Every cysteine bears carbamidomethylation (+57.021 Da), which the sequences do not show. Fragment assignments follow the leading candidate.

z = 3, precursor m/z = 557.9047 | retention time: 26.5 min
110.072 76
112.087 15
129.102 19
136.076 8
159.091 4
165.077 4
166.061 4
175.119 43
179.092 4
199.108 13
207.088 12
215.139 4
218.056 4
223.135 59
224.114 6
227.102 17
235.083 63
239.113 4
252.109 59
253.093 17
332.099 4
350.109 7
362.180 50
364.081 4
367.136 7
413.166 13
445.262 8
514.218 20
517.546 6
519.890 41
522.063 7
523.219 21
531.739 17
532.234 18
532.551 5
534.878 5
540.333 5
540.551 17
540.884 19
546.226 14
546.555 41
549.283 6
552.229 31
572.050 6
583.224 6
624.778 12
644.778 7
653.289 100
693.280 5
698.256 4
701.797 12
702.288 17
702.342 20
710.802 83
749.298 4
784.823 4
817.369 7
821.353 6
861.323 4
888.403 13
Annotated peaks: 653.289: y10(2+), 710.802: y11(2+), 110.072: H immonium, 235.083: b2-17, 223.135: y3(2+), 252.109: b2, 362.180: y5(2+), 175.119: y1, 519.890: y12(3+), 552.229: p-17(3+), 702.288: y11-17(2+), 531.739: y8(2+), 253.093: int HD, 112.087: R-17 immonium, 624.778: y9(2+), 701.797: y11-18(2+), 445.262: y3, 136.076: Y immonium, 644.778: y10-17(2+), 350.109: b3-17, 367.136: b3, 821.353: y6-17, 224.114: a2, 749.298: b12(2+), 159.091: W immonium
Likeliest peptide: NHDGWSHDYDNRR (prob. 0.99)
Formula: C69H94N26O24 | Theoretical neutral mass: 1670.6934 Da | Protein: RNA-binding protein 7 (Rbm7, Q9CQT2) | Position in protein: 240-252 | Protein's organism: Mus musculus | Observed mass: 1670.692 Da | Residues whose order the peaks leave open: S6-D8, Y9-D10, N11-R12

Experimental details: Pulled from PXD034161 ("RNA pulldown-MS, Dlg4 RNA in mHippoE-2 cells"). In terms of species, the sample is from Mus musculus. Sample details: strain: mHippoE-2; material: hippocampal cell line lysate; extract: RNA pulldown, streptavidin-agarose, biotin elution. Digestion enzyme: trypsin. For these measurements the instrument was Q Exactive HF.